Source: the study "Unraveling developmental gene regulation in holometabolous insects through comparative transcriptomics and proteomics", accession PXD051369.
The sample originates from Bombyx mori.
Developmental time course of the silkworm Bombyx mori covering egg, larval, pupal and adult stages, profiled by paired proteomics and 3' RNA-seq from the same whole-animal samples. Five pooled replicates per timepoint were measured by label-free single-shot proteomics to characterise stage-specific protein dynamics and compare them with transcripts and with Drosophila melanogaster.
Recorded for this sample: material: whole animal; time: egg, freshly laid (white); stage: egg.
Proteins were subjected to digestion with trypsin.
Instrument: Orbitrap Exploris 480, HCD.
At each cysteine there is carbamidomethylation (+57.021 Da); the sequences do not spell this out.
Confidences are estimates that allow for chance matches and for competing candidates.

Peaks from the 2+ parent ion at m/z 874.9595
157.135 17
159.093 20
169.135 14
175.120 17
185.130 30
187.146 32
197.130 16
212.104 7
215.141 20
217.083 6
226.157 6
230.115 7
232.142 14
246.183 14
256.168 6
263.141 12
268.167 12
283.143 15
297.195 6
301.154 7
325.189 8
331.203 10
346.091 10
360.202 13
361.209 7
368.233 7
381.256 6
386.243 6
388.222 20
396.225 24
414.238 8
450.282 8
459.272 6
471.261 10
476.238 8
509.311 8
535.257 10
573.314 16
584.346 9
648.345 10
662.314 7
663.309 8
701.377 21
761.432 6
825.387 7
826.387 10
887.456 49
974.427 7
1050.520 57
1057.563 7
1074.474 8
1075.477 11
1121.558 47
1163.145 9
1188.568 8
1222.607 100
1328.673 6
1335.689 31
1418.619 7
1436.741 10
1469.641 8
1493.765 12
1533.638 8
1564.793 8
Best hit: LAAGTITAYWQNVQGR (confidence 0.99)
Modifications: none | Molecular formula: C78H121N23O23 | Theoretical neutral mass: 1747.9006 Da | Precursor mass error: +2.2 ppm | Intensity explained: 65% | Backbone bonds with an ion: 14 of 15 | Protein's organism: Bombyx mori | Measured neutral mass: 1747.904 Da | Stretches of unproven order: L1-A2
Marked peaks: y10 (1222.61); y8 (1050.52); y7 (887.46); y9 (1121.56); int. TI-CO (187.15); y11 (1335.69); b2 (185.13); b5-H2O (396.23); y6 (701.38); W immonium (159.09); int. TI (215.14); a2 (157.14); y1 (175.12); int. TI-H2O (197.13); y5 (573.31); y2 (232.14); y3 (360.20); y13 (1493.77); y12 (1436.74); y14 (1564.79); b6-H2O (509.31); b5 (414.24); int. AAGT (301.15); int. AGT-H2O (212.10); int. AGT (230.12); a5 (386.24); b3 (256.17); y4 (459.27)